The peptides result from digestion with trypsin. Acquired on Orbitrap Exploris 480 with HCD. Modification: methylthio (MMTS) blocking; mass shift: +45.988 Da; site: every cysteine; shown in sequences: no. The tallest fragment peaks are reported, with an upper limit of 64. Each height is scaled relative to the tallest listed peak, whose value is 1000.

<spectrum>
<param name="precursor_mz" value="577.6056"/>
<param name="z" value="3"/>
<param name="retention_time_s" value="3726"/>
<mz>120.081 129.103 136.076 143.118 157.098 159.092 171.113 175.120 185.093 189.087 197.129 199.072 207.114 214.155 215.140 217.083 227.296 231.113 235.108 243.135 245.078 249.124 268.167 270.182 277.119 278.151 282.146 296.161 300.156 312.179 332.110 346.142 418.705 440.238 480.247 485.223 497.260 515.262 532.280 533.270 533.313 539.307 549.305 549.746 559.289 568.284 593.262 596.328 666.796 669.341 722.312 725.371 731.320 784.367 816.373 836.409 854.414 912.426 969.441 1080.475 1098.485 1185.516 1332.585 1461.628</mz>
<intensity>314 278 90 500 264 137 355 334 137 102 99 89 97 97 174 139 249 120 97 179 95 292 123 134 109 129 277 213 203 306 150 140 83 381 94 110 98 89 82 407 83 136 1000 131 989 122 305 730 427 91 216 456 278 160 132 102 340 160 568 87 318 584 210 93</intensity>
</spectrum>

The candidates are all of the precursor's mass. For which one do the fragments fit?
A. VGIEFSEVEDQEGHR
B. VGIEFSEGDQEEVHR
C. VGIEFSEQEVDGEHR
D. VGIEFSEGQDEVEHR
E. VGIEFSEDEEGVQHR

E (VGIEFSEDEEGVQHR). b and y ions that find a matching peak: 15 for A, 17 for B, 15 for C, 18 for D and 20 for E.

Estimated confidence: 0.99
Fragment matches:
mz,ion
120.081,imm. F
129.103,a2
143.118,internal GI-28
157.098,b2
171.113,internal GI
175.120,y1
189.087,internal SE-28
199.072,internal SE-18
207.114,internal FS-28
215.140,internal IE-28
217.083,internal SE
235.108,internal FS
243.135,internal IE
245.078,internal ED
249.124,internal EF-28
270.182,b3
277.119,internal EF
282.146,internal GIE-18
300.156,internal GIE
312.179,y2
332.110,internal SED
418.705,y7-18^2+
440.238,y3
485.223,y8^2+
539.307,y4
549.746,y9^2+
593.262,y10^2+
596.328,y5
666.796,y11^2+
722.312,y12-18^2+
725.371,y6
731.320,y12^2+
816.373,y14^2+
836.409,y7-18
854.414,y7
969.441,y8
1080.475,y9-18
1098.485,y9
1185.516,y10
1332.585,y11
1461.628,y12